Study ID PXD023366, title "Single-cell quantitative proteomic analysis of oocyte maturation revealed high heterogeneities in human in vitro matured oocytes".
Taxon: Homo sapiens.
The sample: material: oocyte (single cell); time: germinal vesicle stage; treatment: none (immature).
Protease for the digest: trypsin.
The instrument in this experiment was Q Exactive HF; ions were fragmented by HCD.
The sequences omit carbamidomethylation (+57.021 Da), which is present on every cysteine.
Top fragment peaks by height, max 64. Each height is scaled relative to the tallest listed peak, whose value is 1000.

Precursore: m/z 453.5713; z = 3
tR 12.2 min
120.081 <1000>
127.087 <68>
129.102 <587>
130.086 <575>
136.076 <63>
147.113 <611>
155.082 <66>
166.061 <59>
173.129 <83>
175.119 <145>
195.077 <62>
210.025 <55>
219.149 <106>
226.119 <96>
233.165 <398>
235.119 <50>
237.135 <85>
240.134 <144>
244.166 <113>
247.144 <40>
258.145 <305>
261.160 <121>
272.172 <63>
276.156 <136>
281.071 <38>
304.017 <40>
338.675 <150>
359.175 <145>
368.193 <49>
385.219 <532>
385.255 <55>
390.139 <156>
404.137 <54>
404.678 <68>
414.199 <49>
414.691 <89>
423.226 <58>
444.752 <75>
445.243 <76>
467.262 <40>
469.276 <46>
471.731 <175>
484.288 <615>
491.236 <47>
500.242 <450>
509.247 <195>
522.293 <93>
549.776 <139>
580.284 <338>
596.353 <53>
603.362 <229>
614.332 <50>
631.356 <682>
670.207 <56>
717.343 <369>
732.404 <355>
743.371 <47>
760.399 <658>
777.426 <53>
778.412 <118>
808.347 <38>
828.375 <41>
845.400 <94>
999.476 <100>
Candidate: IFVGPQHAGNYR (99%)
Theoretical neutral mass: 1357.6891 Da
Precursor error: +2.2 ppm
Matched intensity: 33%
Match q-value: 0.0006
From protein: Alpha-1B-glycoprotein (A1BG, P04217)
Organism: Homo sapiens
Cleavage: one end was not made by the enzyme
Peak identities:
* 120.081 = imm(F)
* 136.076 = imm(Y)
* 175.119 = y1
* 233.165 = a2
* 261.160 = b2
* 359.175 = y6^2
* 414.691 = y7-17^2
* 471.731 = y8^2
* 491.236 = y4-18
* 500.242 = y9^2
* 509.247 = y4
* 549.776 = y10^2
* 580.284 = y5
* 717.343 = y6
* 828.375 = y7-17
* 845.400 = y7
* 999.476 = y9